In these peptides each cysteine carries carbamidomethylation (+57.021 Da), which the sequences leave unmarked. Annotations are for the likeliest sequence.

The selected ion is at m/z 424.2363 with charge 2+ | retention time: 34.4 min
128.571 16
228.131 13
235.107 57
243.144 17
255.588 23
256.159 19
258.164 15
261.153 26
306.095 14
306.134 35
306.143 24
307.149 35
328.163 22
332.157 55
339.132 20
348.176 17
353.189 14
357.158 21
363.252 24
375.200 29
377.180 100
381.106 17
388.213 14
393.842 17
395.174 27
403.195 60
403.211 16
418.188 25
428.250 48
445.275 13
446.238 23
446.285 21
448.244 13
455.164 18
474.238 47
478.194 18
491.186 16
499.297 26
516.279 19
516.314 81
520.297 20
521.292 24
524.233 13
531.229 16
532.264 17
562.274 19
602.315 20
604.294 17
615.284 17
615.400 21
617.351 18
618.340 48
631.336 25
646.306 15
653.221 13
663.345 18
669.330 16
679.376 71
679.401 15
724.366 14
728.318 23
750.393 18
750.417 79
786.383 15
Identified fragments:
261.15,y2
445.28,y4
516.31,y5
332.16,b3
403.20,b4
474.24,b5
243.14,y2-H2O
428.25,y4-NH3
499.30,y5-NH3
446.24,a5
Plausible peptides:
1. MTVAALNK (90%)
Molecular formula: C36H66N10O11S | Precursor mass error: -6.2 ppm | Explained intensity: 23% | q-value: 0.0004 | From protein: Glycerol-3-phosphate dehydrogenase [NAD(+)] 2 (gpd2, Q09845) | Location: 1-8 | Order taken from the database: M1-V3, N7-K8

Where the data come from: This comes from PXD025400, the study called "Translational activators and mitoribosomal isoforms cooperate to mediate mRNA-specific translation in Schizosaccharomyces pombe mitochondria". Organism of origin: Schizosaccharomyces pombe 927. Recorded for this sample: material: mitochondria; extract: anti-cMyc immunoprecipitate. Proteolysis was carried out with trypsin. The peptides were measured on timsTOF Pro.